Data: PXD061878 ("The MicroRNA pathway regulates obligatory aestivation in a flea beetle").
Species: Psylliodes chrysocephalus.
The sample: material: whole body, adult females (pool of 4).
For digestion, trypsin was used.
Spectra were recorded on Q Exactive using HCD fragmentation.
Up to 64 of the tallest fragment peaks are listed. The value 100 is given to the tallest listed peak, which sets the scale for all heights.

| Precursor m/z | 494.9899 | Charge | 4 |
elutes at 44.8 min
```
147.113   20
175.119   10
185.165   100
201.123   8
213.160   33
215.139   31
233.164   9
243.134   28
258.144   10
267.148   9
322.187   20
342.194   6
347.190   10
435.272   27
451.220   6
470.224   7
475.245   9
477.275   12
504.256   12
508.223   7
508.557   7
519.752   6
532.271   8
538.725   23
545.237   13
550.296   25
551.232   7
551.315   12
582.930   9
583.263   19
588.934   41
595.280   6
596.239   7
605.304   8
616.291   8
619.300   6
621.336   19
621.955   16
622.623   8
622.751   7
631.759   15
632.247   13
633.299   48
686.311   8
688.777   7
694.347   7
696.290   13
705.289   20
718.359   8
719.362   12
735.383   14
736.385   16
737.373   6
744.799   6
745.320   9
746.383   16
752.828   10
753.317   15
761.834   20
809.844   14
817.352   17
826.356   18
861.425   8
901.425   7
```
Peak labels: 147.113: y1+; 347.190: y3+; 475.245: y5+; 532.271: y6+; 619.300: y7+; 901.425: y10+; 451.220: y10++; 519.752: y11++; 596.239: y12++; 631.759: y13++; 705.289: y14++; 761.834: y15++; 508.223: y15+++; 826.356: y16++; 551.232: y16+++; 588.934: y17+++; 621.955: y18+++; 213.160: b2+; 258.144: y2-H2O+; 622.751: y13-H2O++; 696.290: y14-H2O++; 752.828: y15-H2O++; 753.317: y15-NH3++; 817.352: y16-H2O++; 185.165: a2+; 215.139: internal-IE-CO; 243.134: internal-IE; 508.557: y15+++ isotope
Candidate sequences: {"LVIEIFADHPGQSGGAAEK and a calcium ion in place of two protons (+37.947 Da), position not fixed by the fragments": "90%"}
Taxon: Psylliodes chrysocephalus